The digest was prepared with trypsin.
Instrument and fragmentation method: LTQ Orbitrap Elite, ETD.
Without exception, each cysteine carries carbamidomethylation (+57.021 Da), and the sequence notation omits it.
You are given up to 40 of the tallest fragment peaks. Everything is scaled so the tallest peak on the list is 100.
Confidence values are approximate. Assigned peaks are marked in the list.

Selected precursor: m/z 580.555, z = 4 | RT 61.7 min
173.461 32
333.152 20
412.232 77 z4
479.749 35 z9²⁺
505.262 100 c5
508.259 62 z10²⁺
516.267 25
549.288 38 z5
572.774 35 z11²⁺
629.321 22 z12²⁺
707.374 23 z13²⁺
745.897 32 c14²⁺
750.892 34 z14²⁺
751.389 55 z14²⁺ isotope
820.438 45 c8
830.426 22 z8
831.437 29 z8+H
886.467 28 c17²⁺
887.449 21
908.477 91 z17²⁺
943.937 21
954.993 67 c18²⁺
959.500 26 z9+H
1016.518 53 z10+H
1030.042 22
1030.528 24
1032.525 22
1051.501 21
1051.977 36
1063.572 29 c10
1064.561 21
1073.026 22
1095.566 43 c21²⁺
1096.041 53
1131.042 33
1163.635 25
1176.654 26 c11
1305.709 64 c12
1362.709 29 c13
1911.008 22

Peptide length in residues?
A total of 22 residues.

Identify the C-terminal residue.
That is lysine (K).

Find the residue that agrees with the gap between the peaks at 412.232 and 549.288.
The spacing of 137.056 matches histidine (H), whose residue mass is 137.059.

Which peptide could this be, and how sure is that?
STGELLTTSRLEGQSPPHSPPK (confidence 0.99)

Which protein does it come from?
Evolutionarily conserved signaling intermediate in Toll pathway, mitochondrial (Ecsit, Q9QZH6), residues 396 to 417.